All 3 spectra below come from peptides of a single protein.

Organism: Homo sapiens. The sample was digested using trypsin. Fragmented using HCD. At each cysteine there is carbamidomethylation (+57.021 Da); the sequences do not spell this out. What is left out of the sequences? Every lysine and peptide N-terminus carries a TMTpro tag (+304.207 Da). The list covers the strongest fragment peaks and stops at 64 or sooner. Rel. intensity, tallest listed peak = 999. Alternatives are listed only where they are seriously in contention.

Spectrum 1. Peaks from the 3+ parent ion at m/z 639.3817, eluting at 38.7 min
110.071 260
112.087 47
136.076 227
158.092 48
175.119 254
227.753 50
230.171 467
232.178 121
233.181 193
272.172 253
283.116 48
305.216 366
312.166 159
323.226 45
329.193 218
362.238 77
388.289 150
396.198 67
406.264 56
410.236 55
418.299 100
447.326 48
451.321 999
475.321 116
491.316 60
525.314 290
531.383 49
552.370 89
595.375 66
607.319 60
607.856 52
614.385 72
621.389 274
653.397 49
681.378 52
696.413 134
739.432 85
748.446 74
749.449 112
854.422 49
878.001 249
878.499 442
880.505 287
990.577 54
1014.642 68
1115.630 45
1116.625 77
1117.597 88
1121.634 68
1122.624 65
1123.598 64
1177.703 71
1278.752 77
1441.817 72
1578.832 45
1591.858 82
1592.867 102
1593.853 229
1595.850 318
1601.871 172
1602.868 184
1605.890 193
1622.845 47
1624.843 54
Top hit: GLYTYGKPVPGR, probability 0.99
Peak identities:
110.071 260 unknown
112.087 47 imm(R-NH3)
136.076 227 imm(Y)
158.092 48 y1-NH3
175.119 254 y1
227.753 50 unknown
230.171 467 unknown
232.178 121 unknown
233.181 193 unknown
272.172 253 unknown
283.116 48 unknown
305.216 366 intact tag
312.166 159 y3-NH3
323.226 45 unknown
329.193 218 y3
362.238 77 b1
388.289 150 unknown
396.198 67 unknown
406.264 56 unknown
410.236 55 unknown
418.299 100 unknown
447.326 48 a2
451.321 999 unknown
475.321 116 b2
491.316 60 unknown
525.314 290 y5
531.383 49 unknown
552.370 89 unknown
595.375 66 unknown
607.319 60 unknown
607.856 52 unknown
614.385 72 unknown
621.389 274 unknown
653.397 49 internal YGK
681.378 52 unknown
696.413 134 b7^2+
739.432 85 b4
748.446 74 unknown
749.449 112 unknown
854.422 49 unknown
878.001 249 unknown
878.499 442 unknown
880.505 287 unknown
990.577 54 unknown
1014.642 68 y7
1115.630 45 unknown
1116.625 77 unknown
1117.597 88 unknown
1121.634 68 unknown
1122.624 65 unknown
1123.598 64 unknown
1177.703 71 y8
1278.752 77 y9
1441.817 72 y10
1578.832 45 unknown
1591.858 82 unknown
1592.867 102 unknown
1593.853 229 unknown
1595.850 318 unknown
1601.871 172 unknown
1602.868 184 unknown
1605.890 193 unknown
1622.845 47 unknown
1624.843 54 unknown

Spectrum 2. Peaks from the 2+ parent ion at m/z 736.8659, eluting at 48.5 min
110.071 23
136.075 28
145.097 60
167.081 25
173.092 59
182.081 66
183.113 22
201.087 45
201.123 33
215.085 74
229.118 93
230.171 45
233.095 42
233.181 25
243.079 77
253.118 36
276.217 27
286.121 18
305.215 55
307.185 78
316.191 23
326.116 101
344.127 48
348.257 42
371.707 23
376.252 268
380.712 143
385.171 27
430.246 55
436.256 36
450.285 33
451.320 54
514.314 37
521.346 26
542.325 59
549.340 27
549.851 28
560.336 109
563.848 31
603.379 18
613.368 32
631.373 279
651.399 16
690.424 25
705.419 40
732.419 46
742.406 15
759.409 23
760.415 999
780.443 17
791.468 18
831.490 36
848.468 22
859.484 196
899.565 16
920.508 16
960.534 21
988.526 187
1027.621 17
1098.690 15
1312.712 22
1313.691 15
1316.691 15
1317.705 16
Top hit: APSAEVEMTAY, probability 0.99
Peak identities:
110.071 23 unknown
136.075 28 imm(Y)
145.097 60 internal TA-CO
167.081 25 unknown
173.092 59 internal TA
182.081 66 y1
183.113 22 unknown
201.087 45 internal AE
201.123 33 internal EV-CO
215.085 74 internal MT-H2O
229.118 93 internal EV
230.171 45 unknown
233.095 42 internal MT
233.181 25 unknown
243.079 77 unknown
253.118 36 y2
276.217 27 unknown
286.121 18 unknown
305.215 55 intact tag
307.185 78 unknown
316.191 23 unknown
326.116 101 unknown
344.127 48 unknown
348.257 42 a1
371.707 23 unknown
376.252 268 b1
380.712 143 unknown
385.171 27 internal PSAE
430.246 55 unknown
436.256 36 unknown
450.285 33 unknown
451.320 54 unknown
514.314 37 unknown
521.346 26 unknown
542.325 59 b3-H2O
549.340 27 unknown
549.851 28 unknown
560.336 109 b3
563.848 31 unknown
603.379 18 a4
613.368 32 b4-H2O
631.373 279 b4
651.399 16 unknown
690.424 25 unknown
705.419 40 unknown
732.419 46 a5
742.406 15 b5-H2O
759.409 23 unknown
760.415 999 b5
780.443 17 unknown
791.468 18 unknown
831.490 36 a6
848.468 22 unknown
859.484 196 b6
899.565 16 unknown
920.508 16 unknown
960.534 21 a7
988.526 187 b7
1027.621 17 unknown
1098.690 15 unknown
1312.712 22 unknown
1313.691 15 unknown
1316.691 15 unknown
1317.705 16 unknown

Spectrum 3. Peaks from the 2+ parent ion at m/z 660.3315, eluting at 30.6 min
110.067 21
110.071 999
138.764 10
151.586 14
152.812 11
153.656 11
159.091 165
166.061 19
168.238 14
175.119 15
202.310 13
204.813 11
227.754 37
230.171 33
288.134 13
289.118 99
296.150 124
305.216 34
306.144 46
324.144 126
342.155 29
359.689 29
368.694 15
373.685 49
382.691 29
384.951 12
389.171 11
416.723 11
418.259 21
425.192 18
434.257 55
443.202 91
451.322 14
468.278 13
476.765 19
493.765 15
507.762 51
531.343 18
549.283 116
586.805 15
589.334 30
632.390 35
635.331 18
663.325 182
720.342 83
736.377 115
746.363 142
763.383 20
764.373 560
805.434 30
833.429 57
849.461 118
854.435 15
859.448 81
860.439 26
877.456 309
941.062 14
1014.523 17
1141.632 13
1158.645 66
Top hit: EDNTIHWT, probability 0.99
Peak identities:
110.067 21 unknown
110.071 999 imm(H)
138.764 10 unknown
151.586 14 unknown
152.812 11 unknown
153.656 11 unknown
159.091 165 imm(W)
166.061 19 unknown
168.238 14 unknown
175.119 15 unknown
202.310 13 unknown
204.813 11 unknown
227.754 37 unknown
230.171 33 unknown
288.134 13 y2-H2O
289.118 99 unknown
296.150 124 internal HW-CO
305.216 34 intact tag
306.144 46 y2
324.144 126 internal HW
342.155 29 unknown
359.689 29 unknown
368.694 15 unknown
373.685 49 unknown
382.691 29 unknown
384.951 12 unknown
389.171 11 unknown
416.723 11 unknown
418.259 21 unknown
425.192 18 y3-H2O
434.257 55 b1
443.202 91 y3
451.322 14 unknown
468.278 13 unknown
476.765 19 unknown
493.765 15 unknown
507.762 51 b6^2+
531.343 18 unknown
549.283 116 b2
586.805 15 unknown
589.334 30 unknown
632.390 35 unknown
635.331 18 a3
663.325 182 b3
720.342 83 unknown
736.377 115 a4
746.363 142 b4-H2O
763.383 20 unknown
764.373 560 b4
805.434 30 unknown
833.429 57 unknown
849.461 118 a5
854.435 15 unknown
859.448 81 b5-H2O
860.439 26 unknown
877.456 309 b5
941.062 14 unknown
1014.523 17 b6
1141.632 13 unknown
1158.645 66 unknown

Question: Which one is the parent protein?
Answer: Alpha-2-macroglobulin (A2M, Q7SIH1, Bos taurus).